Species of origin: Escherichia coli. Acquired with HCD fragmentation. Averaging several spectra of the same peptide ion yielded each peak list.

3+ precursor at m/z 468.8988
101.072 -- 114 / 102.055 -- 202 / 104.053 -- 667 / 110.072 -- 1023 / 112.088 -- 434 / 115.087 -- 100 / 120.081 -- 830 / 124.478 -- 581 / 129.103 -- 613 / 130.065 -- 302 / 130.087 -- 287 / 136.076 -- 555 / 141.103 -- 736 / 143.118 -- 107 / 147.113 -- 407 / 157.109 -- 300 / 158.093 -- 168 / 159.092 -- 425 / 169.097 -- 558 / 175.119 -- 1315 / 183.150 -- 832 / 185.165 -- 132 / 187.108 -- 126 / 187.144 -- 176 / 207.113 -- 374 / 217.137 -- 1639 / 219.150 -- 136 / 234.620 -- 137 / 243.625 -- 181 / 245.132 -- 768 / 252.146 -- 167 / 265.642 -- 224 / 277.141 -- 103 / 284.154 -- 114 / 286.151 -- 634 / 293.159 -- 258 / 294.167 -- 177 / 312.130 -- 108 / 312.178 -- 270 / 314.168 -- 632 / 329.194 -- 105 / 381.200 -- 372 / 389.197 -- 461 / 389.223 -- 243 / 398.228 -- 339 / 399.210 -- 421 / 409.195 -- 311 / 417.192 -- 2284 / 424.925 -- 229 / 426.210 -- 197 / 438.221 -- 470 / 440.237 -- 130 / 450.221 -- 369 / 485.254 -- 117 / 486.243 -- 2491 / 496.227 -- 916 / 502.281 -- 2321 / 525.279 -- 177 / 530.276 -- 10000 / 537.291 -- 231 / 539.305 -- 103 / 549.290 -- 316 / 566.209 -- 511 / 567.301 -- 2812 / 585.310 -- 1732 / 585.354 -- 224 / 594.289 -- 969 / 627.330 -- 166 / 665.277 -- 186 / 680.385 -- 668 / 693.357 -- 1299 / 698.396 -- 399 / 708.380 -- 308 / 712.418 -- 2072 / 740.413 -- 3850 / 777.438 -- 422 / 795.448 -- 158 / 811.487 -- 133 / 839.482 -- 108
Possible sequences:
1. REMLPLVS(+79.97)SHR (85%)
2. REMLPLVSS(+79.97)HR (10%)
Chemical formula: C56H98N19O19PS | Intensity explained: 69% | From protein: Pyruvate dehydrogenase complex repressor (pdhR, P0ACL9) | Residues whose order the peaks leave open: R1-E2
Fragment assignments (top candidate): b4 (530.276), b6 (740.413), y5-H3PO4 (567.301), y8-NH3++ (486.243), a4 (502.281), b3 (417.192), a6 (712.418), internal ML-CO (217.137), y1 (175.119), Imm-H (110.072), internal ML (245.132), y6-H3PO4 (680.385), Imm-M (104.053), b2 (286.151), b5++ (314.168), y4 (566.209), a3 (389.197), Imm-R-NH3 (112.088), y7-H3PO4 (777.438), y3 (399.210), y3-H2O (381.200), y1-H2O (157.109), y2 (312.178), y7-H3PO4++ (389.223), b4++ (265.642), Imm-E (102.055), y5 (665.277), y2-H2O (294.167), y1-NH3 (158.093), b5 (627.330), y4-H3PO4++ (234.620), a7 (811.487), y5-H3PO4++ (284.154), b7 (839.482)